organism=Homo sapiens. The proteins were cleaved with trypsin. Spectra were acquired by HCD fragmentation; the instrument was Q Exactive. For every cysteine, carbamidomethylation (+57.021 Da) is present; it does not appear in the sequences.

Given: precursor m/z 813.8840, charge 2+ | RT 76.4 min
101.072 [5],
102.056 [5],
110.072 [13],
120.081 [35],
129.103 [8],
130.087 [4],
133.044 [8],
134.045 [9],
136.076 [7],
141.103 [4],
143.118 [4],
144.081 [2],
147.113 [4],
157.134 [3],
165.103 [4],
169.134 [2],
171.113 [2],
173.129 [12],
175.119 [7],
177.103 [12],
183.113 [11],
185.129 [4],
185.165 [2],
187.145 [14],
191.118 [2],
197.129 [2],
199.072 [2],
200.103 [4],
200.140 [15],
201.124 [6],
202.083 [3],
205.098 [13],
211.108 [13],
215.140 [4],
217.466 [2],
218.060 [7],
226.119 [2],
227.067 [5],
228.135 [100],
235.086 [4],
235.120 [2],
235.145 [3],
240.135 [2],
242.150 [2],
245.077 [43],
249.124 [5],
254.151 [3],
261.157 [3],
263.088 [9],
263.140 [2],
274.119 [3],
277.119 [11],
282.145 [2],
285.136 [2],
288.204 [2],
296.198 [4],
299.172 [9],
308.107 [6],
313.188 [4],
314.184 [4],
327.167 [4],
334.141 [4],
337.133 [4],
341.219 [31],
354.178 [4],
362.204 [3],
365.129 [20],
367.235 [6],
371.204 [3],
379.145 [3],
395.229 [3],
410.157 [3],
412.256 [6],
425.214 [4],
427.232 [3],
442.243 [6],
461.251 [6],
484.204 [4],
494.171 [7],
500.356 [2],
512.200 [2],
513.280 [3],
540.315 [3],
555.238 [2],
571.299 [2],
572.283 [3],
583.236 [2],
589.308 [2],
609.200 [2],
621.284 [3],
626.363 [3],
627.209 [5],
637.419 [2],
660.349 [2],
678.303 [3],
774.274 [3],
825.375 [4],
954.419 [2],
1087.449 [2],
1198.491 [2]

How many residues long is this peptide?
It has 13 residues.

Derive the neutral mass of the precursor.
In daltons, 1625.753, from (m/z − 1.00728) × 2.

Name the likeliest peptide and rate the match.
- INLAQK(gg)AFCGFED [confident, 99%]

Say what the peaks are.
228.14	b2
245.08	y2-H2O
120.08	Imm-F
341.22	b3
365.13	FCG internal
200.14	a2
205.10	GF internal
211.11	b2-NH3
177.10	GF-CO internal
277.12	FE internal
299.17	NLA internal
134.05	y1
263.09	y2
133.04	Imm-C(cam)
218.06	CG internal
494.17	CGFE internal
412.26	b4
442.24	AQK(gg) internal
461.25	K(gg)AF internal
308.11	FC internal
101.07	Imm-Q
627.21	y5
249.12	FE-CO internal
102.06	Imm-E
314.18	K(gg)A internal
185.13	LA internal
200.10	AQ internal
313.19	LAQ internal
334.14	GFE internal
410.16	y3
371.20	QK(gg) internal
513.28	AQK(gg)A internal
572.28	b9-NH3++
379.15	AFC internal
427.23	NLAQ internal
540.32	b5
774.27	y6
157.13	LA-CO internal
621.28	K(gg)AFC internal
395.23	b4-NH3
609.20	y5-H2O
1087.45	y8
512.20	FCGF internal
589.31	QK(gg)AF internal
1198.49	y9-NH3